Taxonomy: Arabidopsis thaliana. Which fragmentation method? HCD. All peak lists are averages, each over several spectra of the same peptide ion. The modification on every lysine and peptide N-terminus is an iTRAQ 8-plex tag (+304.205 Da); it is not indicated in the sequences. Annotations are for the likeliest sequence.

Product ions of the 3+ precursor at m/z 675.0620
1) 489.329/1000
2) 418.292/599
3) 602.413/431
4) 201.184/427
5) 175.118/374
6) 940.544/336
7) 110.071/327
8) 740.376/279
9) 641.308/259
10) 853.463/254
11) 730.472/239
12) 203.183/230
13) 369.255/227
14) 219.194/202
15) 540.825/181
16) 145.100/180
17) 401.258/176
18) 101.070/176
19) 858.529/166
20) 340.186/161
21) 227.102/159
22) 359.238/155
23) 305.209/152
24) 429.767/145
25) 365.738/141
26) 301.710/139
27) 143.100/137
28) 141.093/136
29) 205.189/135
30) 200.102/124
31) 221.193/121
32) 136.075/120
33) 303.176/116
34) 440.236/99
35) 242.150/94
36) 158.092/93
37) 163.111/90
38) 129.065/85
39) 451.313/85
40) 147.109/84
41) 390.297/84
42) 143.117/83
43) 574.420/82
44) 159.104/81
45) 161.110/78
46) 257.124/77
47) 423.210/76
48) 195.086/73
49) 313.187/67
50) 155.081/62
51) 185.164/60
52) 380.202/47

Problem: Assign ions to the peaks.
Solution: 175.12 y1 +R, 303.18 y3 +GA, 440.24 y4 +H, 641.31 y6 +SN, 740.38 y7 +V, 853.46 y8 +I, 418.29 b1 +I, 489.33 b2 +A, 602.41 b3 +I, 730.47 b4 +Q, 858.53 b6 +AG, 158.09 y1-NH3, 423.21 y4-NH3, 390.30 a1, 574.42 a3, 129.07 internal AG, 195.09 internal HG, 200.10 internal QA, 242.15 internal IQ, 257.12 internal QAG, 313.19 internal AIQ, 101.07 immonium Q, 110.07 immonium H, 305.21 cleaved tag

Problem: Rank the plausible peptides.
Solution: IAIQAGAAGIIVSNHGAR (prob. 99%)

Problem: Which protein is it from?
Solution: Glycolate oxidase 1 (GLO1, Q9LRR9), residues 240 to 257 (other genes whose proteins hold it: 1).

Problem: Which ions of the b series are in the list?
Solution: b1, b2, b3, b4 and b6.